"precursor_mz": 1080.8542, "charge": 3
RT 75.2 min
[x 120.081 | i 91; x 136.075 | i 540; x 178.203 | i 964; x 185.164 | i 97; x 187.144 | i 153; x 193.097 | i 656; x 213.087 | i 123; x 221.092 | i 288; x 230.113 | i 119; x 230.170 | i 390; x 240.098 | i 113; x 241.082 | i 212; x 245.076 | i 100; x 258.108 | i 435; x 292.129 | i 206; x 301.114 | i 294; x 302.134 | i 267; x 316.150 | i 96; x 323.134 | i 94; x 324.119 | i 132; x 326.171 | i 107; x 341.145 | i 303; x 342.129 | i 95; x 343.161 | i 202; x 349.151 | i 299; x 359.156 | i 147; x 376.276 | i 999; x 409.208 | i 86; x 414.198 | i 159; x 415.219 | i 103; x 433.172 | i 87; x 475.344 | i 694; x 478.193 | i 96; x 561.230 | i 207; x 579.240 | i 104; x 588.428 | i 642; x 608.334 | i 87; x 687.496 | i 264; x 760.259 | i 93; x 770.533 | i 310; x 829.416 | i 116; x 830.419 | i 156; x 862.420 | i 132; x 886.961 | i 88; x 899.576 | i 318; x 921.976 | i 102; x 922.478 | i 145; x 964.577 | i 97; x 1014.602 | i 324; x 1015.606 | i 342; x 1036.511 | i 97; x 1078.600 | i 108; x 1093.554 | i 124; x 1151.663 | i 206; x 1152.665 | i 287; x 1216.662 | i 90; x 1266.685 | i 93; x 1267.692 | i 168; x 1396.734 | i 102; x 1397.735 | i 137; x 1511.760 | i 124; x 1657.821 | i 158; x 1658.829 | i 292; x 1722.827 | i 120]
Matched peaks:
- 376.276: y1 +K(+229.16)
- 475.344: y2 +V
- 588.428: y3 +I
- 687.496: y4 +V
- 1078.600: y7 +DEM(+15.99)
- 608.334: y8++ +H
- 221.092: b2 +GY
- 349.151: b3 +Q
- 478.193: b4 +E
- 579.240: b5 +T
- 770.533: y5-CH4SO
- 899.576: y6-CH4SO
- 1014.602: y7-CH4SO
- 1151.663: y8-CH4SO
- 1266.685: y9-CH4SO
- 1657.821: y12-CH4SO
- 561.230: b5-H2O
- 193.097: a2
- 301.114: internal NDA
- 302.134: internal SDV
- 316.150: internal ISD
- 341.145: internal QET-H2O
- 343.161: internal LND
- 359.156: internal QET
- 414.198: internal LNDA
- 415.219: internal ISDV
- 120.081: imm F
- 136.075: imm Y
- 230.170: cleaved tag
- 1015.606: y7-CH4SO isotope
- 1152.665: y8-CH4SO isotope
- 1658.829: y12-CH4SO isotope
Possible peptides:
#1 GYQETISDVLNDAIFDEDHDEM(+15.99)VIVK(+229.16): probable
Calculated monoisotopic mass: 3239.5383 Da
Error: +0.8 ppm
Share of listed intensity explained: 65%
Observed mass: 3239.541 Da
Stretches of unproven order: G1-Y2, I6-D18, D20-M22

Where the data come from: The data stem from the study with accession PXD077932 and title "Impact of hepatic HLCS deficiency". Species sampled: Mus musculus. The digesting enzyme was trypsin. Note that the data were acquired on Orbitrap Fusion Lumos with HCD fragmentation.